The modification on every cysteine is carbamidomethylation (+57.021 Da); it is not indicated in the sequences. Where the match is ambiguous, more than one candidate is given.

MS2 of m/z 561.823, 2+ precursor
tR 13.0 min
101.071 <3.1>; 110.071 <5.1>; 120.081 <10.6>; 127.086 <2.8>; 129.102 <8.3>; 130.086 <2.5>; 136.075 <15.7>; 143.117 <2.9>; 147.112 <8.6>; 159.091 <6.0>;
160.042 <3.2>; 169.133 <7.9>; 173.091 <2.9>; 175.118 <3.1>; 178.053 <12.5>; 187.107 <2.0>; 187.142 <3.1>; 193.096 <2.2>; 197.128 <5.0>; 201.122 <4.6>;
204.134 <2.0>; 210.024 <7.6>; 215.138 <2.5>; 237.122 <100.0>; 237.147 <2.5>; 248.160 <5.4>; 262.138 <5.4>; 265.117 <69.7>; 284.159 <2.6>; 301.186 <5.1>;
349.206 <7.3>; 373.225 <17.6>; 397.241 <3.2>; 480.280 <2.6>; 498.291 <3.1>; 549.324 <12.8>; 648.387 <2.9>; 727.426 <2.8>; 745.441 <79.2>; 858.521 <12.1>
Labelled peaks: 147.112 is y1 +K, 248.160 is y2 +T, 349.206 is y3 +T, 549.324 is y5 +SL, 648.387 is y6 +V, 745.441 is y7 +P, 373.225 is y7^2, 858.521 is y8 +I, 265.117 is b2 +TY, 129.102 is y1-H2O, 130.086 is y1-NH3, 727.426 is y7-H2O, 237.122 is a2, 169.133 is PV-CO internal, 187.107 is VS internal, 187.142 is LT-CO internal, 197.128 is PV internal, 201.122 is SL internal, 215.138 is LT internal, 284.159 is PVS internal, 397.241 is IPVS internal, 498.291 is PVSLT internal, 136.075 is imm(Y)
Candidate sequences:
1. TYIPVSLTTK: 99%
Molecular formula: C52H87N11O16
Matched intensity: 83%
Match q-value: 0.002
Source protein: NADH dehydrogenase (ubiquinone) complex I, assembly factor 6 homolog (DDB_G0291852, Q54E48)
Protein positions: 251-260
Species: Dictyostelium discoideum
Neutral mass: 1121.631 Da
Residues the ladder does not order: T1-Y2, S6-L7

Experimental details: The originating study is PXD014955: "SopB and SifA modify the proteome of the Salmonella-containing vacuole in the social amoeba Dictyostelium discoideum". Species listed for the study: Dictyostelium discoideum and Salmonella enterica subsp. enterica serovar Typhimurium str. 14028S. The sample: fraction: gel slice 7. Protease: trypsin. Instrument: Q Exactive; fragmentation: HCD.